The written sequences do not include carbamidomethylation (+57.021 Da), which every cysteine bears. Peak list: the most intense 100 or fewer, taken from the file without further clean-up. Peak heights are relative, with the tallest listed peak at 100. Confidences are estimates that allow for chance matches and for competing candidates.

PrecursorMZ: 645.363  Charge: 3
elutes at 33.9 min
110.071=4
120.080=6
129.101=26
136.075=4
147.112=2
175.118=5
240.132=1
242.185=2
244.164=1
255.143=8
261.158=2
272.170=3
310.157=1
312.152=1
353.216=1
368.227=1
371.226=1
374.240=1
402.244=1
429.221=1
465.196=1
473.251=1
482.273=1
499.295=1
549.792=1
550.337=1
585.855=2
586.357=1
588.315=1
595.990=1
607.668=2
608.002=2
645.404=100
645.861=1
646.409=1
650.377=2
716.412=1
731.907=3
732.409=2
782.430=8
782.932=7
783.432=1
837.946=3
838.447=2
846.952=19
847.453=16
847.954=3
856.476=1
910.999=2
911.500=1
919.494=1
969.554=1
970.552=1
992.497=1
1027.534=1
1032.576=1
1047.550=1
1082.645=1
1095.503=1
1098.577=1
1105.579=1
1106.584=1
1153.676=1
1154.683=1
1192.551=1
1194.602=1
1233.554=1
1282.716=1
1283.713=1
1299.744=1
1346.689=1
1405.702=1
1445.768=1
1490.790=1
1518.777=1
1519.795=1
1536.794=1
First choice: LKETYEALLARFPNLR, 99%
PTMs: none | Measured neutral mass: 1933.067 Da
Ions assigned: 120.080 = immonium F; 136.075 = immonium Y; 175.118 = y1; 242.185 = b2; 353.216 = b3-H2O; 371.226 = b3; 402.244 = y3; 465.196 = internal TYEA; 482.273 = y4-NH3; 499.295 = y4; 550.337 = y9++; 585.855 = y10++; 586.357 = y10++ iso1; 607.668 = y15+++; 608.002 = y15+++ iso1; 650.377 = y11++; 731.907 = y12++; 732.409 = y12++ iso1; 782.430 = y13++; 782.932 = y13++ iso1; 783.432 = y13++ iso2; 837.946 = y14-H2O++; 838.447 = y14-H2O++ iso1; 846.952 = y14++; 847.453 = y14++ iso1; 847.954 = y14++ iso2; 856.476 = y7-NH3; 910.999 = y15++; 911.500 = y15++ iso1; 969.554 = y8-NH3; 970.552 = y8-NH3 iso1; 1082.645 = y9-NH3; 1153.676 = y10-NH3; 1154.683 = y10-NH3 iso1; 1282.716 = y11-NH3; 1283.713 = y11-NH3 iso1; 1299.744 = y11; 1445.768 = y12-NH3

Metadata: The sample was taken from Homo sapiens. The peptides result from digestion with trypsin. Which fragmentation method? HCD.